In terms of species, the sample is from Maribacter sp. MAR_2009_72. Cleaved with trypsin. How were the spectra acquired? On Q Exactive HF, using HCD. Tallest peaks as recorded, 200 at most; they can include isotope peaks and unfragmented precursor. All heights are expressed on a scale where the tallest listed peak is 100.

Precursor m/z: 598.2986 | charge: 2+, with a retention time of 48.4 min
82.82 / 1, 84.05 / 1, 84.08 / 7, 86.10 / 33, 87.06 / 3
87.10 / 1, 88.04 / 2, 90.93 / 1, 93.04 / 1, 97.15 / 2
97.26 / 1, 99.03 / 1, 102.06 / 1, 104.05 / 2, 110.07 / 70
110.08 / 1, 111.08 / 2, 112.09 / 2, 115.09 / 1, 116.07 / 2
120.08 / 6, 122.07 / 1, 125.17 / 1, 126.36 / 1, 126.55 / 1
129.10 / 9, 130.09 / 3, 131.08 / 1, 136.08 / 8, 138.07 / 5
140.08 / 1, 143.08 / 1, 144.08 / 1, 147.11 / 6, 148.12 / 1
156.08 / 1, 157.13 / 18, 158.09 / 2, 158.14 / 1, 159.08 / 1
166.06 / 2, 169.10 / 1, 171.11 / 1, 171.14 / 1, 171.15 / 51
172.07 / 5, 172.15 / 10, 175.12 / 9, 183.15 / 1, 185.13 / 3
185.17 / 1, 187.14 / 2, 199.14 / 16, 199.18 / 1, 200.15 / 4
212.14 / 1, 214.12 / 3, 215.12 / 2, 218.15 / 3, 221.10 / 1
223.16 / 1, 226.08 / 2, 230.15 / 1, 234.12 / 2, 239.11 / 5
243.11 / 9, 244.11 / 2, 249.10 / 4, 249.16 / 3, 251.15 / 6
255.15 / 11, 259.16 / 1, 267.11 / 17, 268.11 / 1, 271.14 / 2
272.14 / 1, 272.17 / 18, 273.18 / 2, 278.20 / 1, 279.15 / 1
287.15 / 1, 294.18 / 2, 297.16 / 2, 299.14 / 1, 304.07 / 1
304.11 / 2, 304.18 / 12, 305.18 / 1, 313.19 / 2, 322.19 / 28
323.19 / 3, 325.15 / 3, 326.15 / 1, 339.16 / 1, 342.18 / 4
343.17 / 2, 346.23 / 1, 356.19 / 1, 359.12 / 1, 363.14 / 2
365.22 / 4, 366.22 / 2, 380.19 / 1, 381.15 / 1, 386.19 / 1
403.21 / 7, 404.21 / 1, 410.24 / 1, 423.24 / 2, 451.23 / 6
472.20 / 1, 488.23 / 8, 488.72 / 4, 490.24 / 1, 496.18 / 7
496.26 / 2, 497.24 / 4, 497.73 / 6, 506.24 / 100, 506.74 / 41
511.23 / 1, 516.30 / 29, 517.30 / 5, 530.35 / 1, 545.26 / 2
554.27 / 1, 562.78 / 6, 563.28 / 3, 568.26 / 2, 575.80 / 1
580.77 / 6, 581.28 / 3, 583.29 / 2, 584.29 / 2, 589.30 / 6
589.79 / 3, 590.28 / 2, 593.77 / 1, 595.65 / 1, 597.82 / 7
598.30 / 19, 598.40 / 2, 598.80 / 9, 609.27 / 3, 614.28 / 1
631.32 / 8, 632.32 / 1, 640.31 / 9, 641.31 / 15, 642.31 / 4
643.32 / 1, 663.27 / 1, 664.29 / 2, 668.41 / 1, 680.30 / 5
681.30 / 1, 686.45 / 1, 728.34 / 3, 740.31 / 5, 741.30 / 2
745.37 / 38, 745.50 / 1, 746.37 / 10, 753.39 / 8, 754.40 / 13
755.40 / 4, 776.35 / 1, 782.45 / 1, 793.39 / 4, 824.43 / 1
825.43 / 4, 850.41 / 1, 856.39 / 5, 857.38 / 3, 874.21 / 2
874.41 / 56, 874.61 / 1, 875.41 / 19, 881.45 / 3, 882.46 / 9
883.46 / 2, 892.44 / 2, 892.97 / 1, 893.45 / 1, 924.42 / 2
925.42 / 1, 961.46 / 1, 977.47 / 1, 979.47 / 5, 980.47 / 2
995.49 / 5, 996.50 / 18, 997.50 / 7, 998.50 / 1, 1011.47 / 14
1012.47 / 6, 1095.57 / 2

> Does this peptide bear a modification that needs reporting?
No, none.

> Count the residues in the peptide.
The peptide is 10 residues long.

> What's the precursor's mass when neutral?
Take the m/z, subtract 1.00728, multiply what remains by 2, and you get 1194.583 Da.

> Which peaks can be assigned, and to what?
immonium E-H2O = 84.05; immonium L/I = 86.10; immonium N = 87.06; immonium L/I M+1 = 87.10; immonium D = 88.04; immonium E = 102.06; immonium M = 104.05; immonium H = 110.07; immonium H M+1 = 111.08; immonium R-NH3 = 112.09; a2 = 157.13; y1-NH3 = 158.09; a2 M+1 = 158.14; y1 = 175.12; b2 = 185.13; LH-CO internal = 223.16; HE-CO internal = 239.11; HE-H2O internal = 249.10; LH internal = 251.15; y2-NH3 = 255.15; HE internal = 267.11; HE internal M+1 = 268.11; y2 = 272.17; y2 M+1 = 273.18; b3-H2O = 304.18; b3-H2O M+1 = 305.18; b3 = 322.19; b3 M+1 = 323.19; HEN-H2O internal = 363.14; LHE internal = 380.19; HEN internal = 381.15; y3-NH3 = 386.19; y3 = 403.21; y3 M+1 = 404.21; a4 = 423.24; b4 = 451.23; ENDL internal = 472.20; HEND internal = 496.18; y8-NH3++ = 497.73; y8++ = 506.24; y8++ M+1 = 506.74; y4 = 516.30; y4 M+1 = 517.30; y9++ = 562.78; y9++ M+1 = 563.28; prec++ = 598.30; prec++ M+1 = 598.80; y5 = 631.32; y5 M+1 = 632.32; b6-NH3 = 663.27; b6 = 680.30; b6 M+1 = 681.30; y6-NH3 = 728.34; y6 = 745.37; y6 M+1 = 746.37; b7-NH3 = 776.35; b7 = 793.39; y7-H2O = 856.39; y7-NH3 = 857.38; y7 = 874.41; y7 M+1 = 875.41; b8 = 924.42; b8 M+1 = 925.42; y8 = 1011.47; y8 M+1 = 1012.47

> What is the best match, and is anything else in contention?
ALHENDLMPR - near certain, 99%

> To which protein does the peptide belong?
DNA-binding response regulator, OmpR family, contains REC and winged-helix (WHTH) domain (SAMN05192540_3334, A0A1H4T1C9, Maribacter dokdonensis), residues 173 to 182; it is shared, with other genes numbering 2.

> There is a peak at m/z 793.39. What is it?
m/z 793.39, ion b7, the first 7 residues (ALHENDL), charge 1+.

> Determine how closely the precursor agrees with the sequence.
The calculated m/z comes out at 598.2980, for an error of +0.9 ppm.